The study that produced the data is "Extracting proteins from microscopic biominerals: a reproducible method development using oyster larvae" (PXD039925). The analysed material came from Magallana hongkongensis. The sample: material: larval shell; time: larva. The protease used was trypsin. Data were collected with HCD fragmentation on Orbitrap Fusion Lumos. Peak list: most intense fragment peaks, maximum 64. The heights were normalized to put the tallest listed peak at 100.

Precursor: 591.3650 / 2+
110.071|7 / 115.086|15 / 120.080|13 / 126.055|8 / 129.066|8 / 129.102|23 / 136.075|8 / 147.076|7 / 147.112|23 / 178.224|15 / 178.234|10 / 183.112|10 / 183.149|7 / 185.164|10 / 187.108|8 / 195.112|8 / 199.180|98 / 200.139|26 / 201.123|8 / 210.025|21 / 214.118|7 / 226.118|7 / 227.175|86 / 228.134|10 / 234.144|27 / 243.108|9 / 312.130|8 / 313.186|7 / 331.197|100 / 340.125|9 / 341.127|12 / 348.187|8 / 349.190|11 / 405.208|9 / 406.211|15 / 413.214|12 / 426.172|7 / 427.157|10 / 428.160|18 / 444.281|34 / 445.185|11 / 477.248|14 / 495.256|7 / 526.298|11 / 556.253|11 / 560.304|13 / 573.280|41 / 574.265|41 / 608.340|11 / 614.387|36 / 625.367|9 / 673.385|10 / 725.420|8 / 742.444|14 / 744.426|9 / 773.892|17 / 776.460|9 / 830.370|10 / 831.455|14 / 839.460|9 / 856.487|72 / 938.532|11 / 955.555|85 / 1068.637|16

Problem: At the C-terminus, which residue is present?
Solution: Lysine, written K.

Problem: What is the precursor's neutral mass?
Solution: 1180.715 Da = 2 × (m/z − 1.00728).

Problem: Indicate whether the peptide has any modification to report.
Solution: The answer is no.

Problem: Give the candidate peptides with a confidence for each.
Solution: ILVNQGILPSK (99%)

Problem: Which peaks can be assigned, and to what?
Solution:
129.102	y1-H2O
147.112	y1
199.180	a2
214.118	int. VN
227.175	b2
234.144	y2
243.108	int. NQ
313.186	y3-H2O
331.197	y3
413.214	int. NQGI
444.281	y4
608.340	b6-NH3
614.387	y6
625.367	b6
725.420	y7-NH3
742.444	y7
839.460	y8-NH3
856.487	y8
938.532	y9-NH3
955.555	y9
1068.637	y10
Probably mixed in: NLPKDM[+15.9949]DLSALADQVK/3 at m/z 591.97, with b2 228.134, y5 560.304, y6 673.385, y7 744.426, b7 830.370, y8 831.455